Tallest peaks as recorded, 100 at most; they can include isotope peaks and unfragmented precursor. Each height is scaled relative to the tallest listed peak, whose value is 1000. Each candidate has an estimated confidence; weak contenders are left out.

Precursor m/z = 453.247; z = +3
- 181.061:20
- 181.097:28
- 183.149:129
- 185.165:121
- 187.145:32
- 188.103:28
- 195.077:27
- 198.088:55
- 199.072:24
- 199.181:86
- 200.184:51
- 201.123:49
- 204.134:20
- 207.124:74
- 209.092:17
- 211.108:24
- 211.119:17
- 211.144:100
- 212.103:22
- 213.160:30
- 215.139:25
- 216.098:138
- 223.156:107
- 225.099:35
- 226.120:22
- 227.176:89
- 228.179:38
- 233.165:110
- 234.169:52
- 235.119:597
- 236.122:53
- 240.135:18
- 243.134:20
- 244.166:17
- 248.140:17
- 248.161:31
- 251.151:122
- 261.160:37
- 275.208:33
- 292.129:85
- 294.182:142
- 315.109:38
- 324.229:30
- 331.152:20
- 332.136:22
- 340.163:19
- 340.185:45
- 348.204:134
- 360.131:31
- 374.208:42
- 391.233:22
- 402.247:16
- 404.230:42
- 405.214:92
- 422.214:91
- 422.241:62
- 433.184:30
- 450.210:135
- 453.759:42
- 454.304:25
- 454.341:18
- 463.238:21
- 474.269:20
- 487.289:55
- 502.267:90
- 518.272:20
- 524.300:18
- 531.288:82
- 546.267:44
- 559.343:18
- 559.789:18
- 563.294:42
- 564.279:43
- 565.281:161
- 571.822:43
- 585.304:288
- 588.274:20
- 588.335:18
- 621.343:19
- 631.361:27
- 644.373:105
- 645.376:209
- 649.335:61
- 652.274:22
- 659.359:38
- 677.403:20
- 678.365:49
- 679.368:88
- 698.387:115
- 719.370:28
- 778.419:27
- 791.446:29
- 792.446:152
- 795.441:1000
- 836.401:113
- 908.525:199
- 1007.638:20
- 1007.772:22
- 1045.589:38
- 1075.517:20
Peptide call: TNPHIPLYQFK (prob. 0.99)
Mods: none
Chemical formula: C65H96N16O16
Calculated mass: 1356.7190 Da
Share of listed intensity explained: 44%
Bonds covered: 8 of 10
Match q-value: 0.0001
From protein: GTPase-activating protein GYP1 (GYP1, Q08484)
Neutral mass: 1356.719 Da
Stretches of unproven order: T1-N2, F10-K11
Matched peaks: 188.103: a2, 198.088: b2-H2O, 199.072: b2-NH3, 216.098: b2, 294.182: y2, 324.229: int. IPL, 348.204: int. PHI, 374.208: int. PLY, 404.230: y3-H2O, 405.214: y3-NH3, 422.214: a4, 422.241: y3, 433.184: b4-NH3, 450.210: b4, 487.289: int. IPLY, 502.267: int. PLYQ, 546.267: b5-NH3, 563.294: b5, 571.822: y9^2, 585.304: y4, 649.335: int. PLYQF, 679.368: precursor^2, 698.387: y5, 778.419: y6-NH3, 795.441: y6, 908.525: y7, 1045.589: y8

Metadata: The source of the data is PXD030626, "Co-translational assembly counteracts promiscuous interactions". Biological source: Saccharomyces cerevisiae. Conditions of this sample: material: affinity pull-down eluate. Digested with trypsin. The mass spectrometer used for acquisition was Orbitrap Fusion Lumos. Note that fragments of known charge are reported as if singly charged.